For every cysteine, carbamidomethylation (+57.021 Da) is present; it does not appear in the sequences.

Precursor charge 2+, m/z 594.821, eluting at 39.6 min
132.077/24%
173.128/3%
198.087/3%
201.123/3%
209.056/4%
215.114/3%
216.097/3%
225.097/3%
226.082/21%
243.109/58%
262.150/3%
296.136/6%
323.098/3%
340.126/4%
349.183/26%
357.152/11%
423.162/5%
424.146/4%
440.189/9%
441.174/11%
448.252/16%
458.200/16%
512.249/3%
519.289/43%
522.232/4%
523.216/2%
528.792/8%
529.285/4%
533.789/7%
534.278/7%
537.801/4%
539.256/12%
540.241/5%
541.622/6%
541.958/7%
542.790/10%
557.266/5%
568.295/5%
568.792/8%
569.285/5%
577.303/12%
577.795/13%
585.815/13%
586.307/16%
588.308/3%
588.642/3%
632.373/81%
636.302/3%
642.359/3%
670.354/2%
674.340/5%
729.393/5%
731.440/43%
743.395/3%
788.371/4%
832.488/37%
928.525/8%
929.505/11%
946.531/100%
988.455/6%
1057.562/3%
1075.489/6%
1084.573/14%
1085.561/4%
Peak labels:
262.150	y2
349.183	y3
448.252	y4
519.289	y5
632.373	y6
731.440	y7
832.488	y8
946.531	y9
537.801	y10^2+
243.109	b2
357.152	b3
458.200	b4
557.266	b5
670.354	b6
928.525	y9-18
929.505	y9-17
1057.562	y10-17
528.792	y10-18^2+
529.285	y10-17^2+
225.097	b2-18
226.082	b2-17
340.126	b3-17
440.189	b4-18
441.174	b4-17
539.256	b5-18
540.241	b5-17
215.114	a2
642.359	a6
585.815	precursor-18^2+
586.307	precursor-17^2+
173.128	int(TV-28)
198.087	int(NT-18)
201.123	int(TV)
216.097	int(NT)
Interpretation: NQNTVLAVSSR
P(correct): 99%
PTMs: none; Formula: C48H85N17O18; Share of listed intensity explained: 76%; Protein's organism: Schizosaccharomyces pombe; Precursor neutral mass: 1187.627 Da; Stretches of unproven order: S10-R11

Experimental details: The sample was taken from Schizosaccharomyces pombe. Sample details: strain: h- cwf28-TAP::KanMX4; genotype: Cwf28 C-terminally TAP-tagged; material: tandem affinity purification eluate from cells; treatment: bait: Cwf28-TAP; medium: YE + 5S, 32 °C; extract: tandem affinity purification, tryptic digest. Cleavage enzyme: trypsin. Run on LTQ Orbitrap Elite, fragmented with HCD.